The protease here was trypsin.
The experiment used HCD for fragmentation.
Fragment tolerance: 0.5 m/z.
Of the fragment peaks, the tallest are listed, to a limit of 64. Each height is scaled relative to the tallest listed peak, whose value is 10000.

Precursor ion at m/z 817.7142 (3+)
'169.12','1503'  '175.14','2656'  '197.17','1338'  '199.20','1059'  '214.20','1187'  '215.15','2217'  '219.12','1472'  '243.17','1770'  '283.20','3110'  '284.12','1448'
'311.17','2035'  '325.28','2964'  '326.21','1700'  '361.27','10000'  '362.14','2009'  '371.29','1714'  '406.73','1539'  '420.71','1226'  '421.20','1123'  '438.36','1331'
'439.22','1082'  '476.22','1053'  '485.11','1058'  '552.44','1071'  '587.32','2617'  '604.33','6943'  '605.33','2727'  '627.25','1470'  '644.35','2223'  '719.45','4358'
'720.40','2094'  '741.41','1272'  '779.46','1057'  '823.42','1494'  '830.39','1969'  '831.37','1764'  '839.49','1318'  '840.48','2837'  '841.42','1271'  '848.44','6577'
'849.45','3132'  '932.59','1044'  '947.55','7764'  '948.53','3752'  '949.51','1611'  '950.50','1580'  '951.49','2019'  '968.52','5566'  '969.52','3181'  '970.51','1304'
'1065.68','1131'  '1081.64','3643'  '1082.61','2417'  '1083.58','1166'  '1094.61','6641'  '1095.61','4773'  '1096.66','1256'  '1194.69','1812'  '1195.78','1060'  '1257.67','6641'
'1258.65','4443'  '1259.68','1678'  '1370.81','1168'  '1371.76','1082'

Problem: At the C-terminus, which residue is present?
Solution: Arginine, i.e. R.

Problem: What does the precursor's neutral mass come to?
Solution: From (m/z − 1.00728) × 3 we get 2450.121 Da.

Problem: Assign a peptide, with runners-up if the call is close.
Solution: LEGDDNPVQLIYFVEDQDGER (confidence 99%)

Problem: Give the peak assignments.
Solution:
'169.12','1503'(n/a)  '175.14','2656'(y(1))  '197.17','1338'(n/a)  '199.20','1059'(n/a)  '214.20','1187'(n/a)  '215.15','2217'(a(2))  '219.12','1472'(n/a)  '243.17','1770'(b(2))  '283.20','3110'(n/a)  '284.12','1448'(n/a)
'311.17','2035'(n/a)  '325.28','2964'(n/a)  '326.21','1700'(n/a)  '361.27','10000'(y(3))  '362.14','2009'(y(3) iso1)  '371.29','1714'(n/a)  '406.73','1539'(n/a)  '420.71','1226'(n/a)  '421.20','1123'(n/a)  '438.36','1331'(n/a)
'439.22','1082'(n/a)  '476.22','1053'(y(4))  '485.11','1058'(n/a)  '552.44','1071'(n/a)  '587.32','2617'(y(5)-NH3)  '604.33','6943'(y(5))  '605.33','2727'(y(5) iso1)  '627.25','1470'(b(6)-NH3)  '644.35','2223'(b(6))  '719.45','4358'(y(6))
'720.40','2094'(y(6) iso1)  '741.41','1272'(b(7))  '779.46','1057'(n/a)  '823.42','1494'(b(8)-NH3)  '830.39','1969'(y(7)-H2O)  '831.37','1764'(n/a)  '839.49','1318'(n/a)  '840.48','2837'(b(8))  '841.42','1271'(b(8) iso1)  '848.44','6577'(y(7))
'849.45','3132'(y(7) iso1)  '932.59','1044'(n/a)  '947.55','7764'(y(8))  '948.53','3752'(y(8) iso1)  '949.51','1611'(n/a)  '950.50','1580'(n/a)  '951.49','2019'(b(9)-NH3)  '968.52','5566'(b(9))  '969.52','3181'(b(9) iso1)  '970.51','1304'(n/a)
'1065.68','1131'(b(19)-H2O++)  '1081.64','3643'(b(10))  '1082.61','2417'(b(10) iso1)  '1083.58','1166'(n/a)  '1094.61','6641'(y(9))  '1095.61','4773'(y(9) iso1)  '1096.66','1256'(n/a)  '1194.69','1812'(b(11))  '1195.78','1060'(b(11) iso1)  '1257.67','6641'(y(10))
'1258.65','4443'(y(10) iso1)  '1259.68','1678'(n/a)  '1370.81','1168'(y(11))  '1371.76','1082'(y(11) iso1)

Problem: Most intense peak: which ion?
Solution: The signal at m/z 361.27 corresponds to y(3), namely the last 3 residues (GER), charge 1+.

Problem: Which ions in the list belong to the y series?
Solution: y1, y3, y4, y5, y6, y7, y8, y9, y10 and y11.